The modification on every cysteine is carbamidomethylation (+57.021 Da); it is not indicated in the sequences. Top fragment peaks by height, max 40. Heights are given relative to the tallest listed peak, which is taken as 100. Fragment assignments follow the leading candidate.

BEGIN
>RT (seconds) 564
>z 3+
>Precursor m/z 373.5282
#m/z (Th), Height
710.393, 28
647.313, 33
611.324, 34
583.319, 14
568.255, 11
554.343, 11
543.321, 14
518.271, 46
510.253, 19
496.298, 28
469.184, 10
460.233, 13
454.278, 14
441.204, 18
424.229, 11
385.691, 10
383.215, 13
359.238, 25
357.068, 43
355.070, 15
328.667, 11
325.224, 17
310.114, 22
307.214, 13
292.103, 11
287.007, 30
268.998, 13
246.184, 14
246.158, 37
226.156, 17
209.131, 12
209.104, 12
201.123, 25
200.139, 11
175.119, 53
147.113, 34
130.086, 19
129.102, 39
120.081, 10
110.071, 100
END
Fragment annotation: y1 (175.119), y2 (246.158), y3 (383.215), y5 (611.324), y6 (710.393), y7++ (424.229), y9++ (510.253), a2 (129.102), internal GDH (310.114), imm H (110.071)
Suggested sequence: VGDHVEVHAR (confidence 0.99)
Molecular formula: C47H75N17O15
Error: -0.1 ppm
Intensity explained: 39%
Cleavages seen: 7 of 9
Protein's organism: Bos taurus
Measured neutral mass: 1117.563 Da
Specificity: one end was not made by the enzyme

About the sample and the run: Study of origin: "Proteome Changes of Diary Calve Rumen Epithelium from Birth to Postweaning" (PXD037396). The analysed material came from Bos taurus. Recorded for this sample: strain: Holstein; material: rumen epithelium. The proteins were cleaved with trypsin. Acquisition: HCD on Q Exactive HF.